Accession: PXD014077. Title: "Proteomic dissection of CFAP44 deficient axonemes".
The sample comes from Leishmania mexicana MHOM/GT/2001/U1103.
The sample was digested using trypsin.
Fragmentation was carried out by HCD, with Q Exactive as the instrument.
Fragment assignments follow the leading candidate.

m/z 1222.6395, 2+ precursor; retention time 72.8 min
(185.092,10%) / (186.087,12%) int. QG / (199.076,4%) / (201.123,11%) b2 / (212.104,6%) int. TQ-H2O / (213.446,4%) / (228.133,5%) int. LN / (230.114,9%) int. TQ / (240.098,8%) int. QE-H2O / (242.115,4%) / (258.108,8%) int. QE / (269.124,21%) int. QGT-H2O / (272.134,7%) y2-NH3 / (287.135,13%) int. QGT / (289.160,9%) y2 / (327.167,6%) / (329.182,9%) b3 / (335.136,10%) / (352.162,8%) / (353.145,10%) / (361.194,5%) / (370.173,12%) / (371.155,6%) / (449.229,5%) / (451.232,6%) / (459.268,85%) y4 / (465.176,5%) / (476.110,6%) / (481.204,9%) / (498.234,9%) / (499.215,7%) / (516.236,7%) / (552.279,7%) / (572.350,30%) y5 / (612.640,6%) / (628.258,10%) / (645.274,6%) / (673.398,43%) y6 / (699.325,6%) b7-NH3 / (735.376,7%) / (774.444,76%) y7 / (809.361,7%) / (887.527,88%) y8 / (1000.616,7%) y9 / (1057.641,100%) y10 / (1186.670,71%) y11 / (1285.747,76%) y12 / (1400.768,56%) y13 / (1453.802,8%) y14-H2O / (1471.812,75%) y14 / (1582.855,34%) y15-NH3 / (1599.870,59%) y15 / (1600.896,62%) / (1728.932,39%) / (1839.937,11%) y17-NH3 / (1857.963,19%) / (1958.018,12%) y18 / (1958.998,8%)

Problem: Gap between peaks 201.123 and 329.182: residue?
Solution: The gap amounts to 128.059; the matching residue is glutamine (Q) at residue mass 128.059.

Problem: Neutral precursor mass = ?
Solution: 2443.264 Da, calculated as (m/z − 1.00728) × 2.

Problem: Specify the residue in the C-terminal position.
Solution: R (arginine).

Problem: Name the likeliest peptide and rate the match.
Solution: SIQGTTQEQADVEGILTTLGLNR - 99%

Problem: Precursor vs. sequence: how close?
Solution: Referenced to the computed m/z of 1222.6350, the error is +3.7 ppm.